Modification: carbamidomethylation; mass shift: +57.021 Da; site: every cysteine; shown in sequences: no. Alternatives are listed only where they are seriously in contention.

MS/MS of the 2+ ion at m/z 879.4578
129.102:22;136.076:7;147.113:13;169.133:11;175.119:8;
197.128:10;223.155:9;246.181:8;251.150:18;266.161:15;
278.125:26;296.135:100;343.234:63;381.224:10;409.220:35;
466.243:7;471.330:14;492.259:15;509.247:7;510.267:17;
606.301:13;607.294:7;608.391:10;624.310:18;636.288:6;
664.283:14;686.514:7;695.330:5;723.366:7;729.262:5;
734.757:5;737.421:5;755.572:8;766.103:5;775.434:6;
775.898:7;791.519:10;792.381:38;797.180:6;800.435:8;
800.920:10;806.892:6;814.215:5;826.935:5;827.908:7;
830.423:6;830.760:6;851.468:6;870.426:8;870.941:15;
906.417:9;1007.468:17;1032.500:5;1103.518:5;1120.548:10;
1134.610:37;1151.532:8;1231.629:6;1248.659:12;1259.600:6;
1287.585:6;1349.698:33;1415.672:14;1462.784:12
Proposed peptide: SAHLTNPWNEHKPVK (confident, 99%)
PTMs: none
Intensity explained: 75%
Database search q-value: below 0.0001
Source protein: YTH domain-containing protein 1 (YTHDC1, Q96MU7)
Precursor neutral mass: 1756.901 Da
Interpreted peaks:
129.102:22 (y1-H2O+);136.076:7 (n/a);147.113:13 (y1+);169.133:11 (int PV-CO);175.119:8 (n/a);
197.128:10 (int PV);223.155:9 (int HL-CO);246.181:8 (y2+);251.150:18 (int HL);266.161:15 (int HK);
278.125:26 (b3-H2O+);296.135:100 (b3+);343.234:63 (y3+);381.224:10 (a4+);409.220:35 (b4+);
466.243:7 (int HLTN);471.330:14 (y4+);492.259:15 (b5-H2O+);509.247:7 (int NEHK);510.267:17 (b5+);
606.301:13 (b6-H2O+);607.294:7 (n/a);608.391:10 (y5+);624.310:18 (b6+);636.288:6 (n/a);
664.283:14 (int PWNEH);686.514:7 (n/a);695.330:5 (n/a);723.366:7 (n/a);729.262:5 (n/a);
734.757:5 (n/a);737.421:5 (y6+);755.572:8 (n/a);766.103:5 (n/a);775.434:6 (n/a);
775.898:7 (n/a);791.519:10 (n/a);792.381:38 (int PWNEHK);797.180:6 (n/a);800.435:8 (n/a);
800.920:10 (n/a);806.892:6 (n/a);814.215:5 (n/a);826.935:5 (y14-H2O++);827.908:7 (n/a);
830.423:6 (n/a);830.760:6 (n/a);851.468:6 (y7+);870.426:8 (n/a);870.941:15 (prec-NH3++);
906.417:9 (n/a);1007.468:17 (n/a);1032.500:5 (n/a);1103.518:5 (n/a);1120.548:10 (n/a);
1134.610:37 (y9+);1151.532:8 (n/a);1231.629:6 (y10-NH3+);1248.659:12 (y10+);1259.600:6 (n/a);
1287.585:6 (b11+);1349.698:33 (y11+);1415.672:14 (b12+);1462.784:12 (y12+)

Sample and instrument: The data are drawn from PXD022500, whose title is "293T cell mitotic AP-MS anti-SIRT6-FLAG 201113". The origin of the sample is Homo sapiens. The sample: strain: HEK293T; material: cells; treatment: paclitaxel (mitotic arrest); time: mitosis; medium: DMEM with 10% fetal bovine serum; extract: anti-FLAG immunoprecipitation, in-gel digest. Enzyme used for proteolysis: trypsin. The fragmentation method was HCD, and the measurements were made on Q Exactive HF.